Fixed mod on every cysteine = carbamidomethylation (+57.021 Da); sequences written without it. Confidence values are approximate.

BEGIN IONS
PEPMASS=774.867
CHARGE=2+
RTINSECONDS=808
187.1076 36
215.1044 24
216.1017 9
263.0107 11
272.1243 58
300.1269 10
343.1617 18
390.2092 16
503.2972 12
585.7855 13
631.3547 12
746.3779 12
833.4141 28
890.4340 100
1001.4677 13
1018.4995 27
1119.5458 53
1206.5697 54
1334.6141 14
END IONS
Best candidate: no peptide assigned

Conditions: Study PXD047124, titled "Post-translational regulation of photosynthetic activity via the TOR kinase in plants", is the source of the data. Source organism: Nicotiana benthamiana. Experimental condition: material: leaf; treatment: biotin labelling; extract: streptavidin enrichment of biotinylated proteins. The enzyme used for digestion was trypsin. How were the spectra acquired? On Q Exactive, using HCD.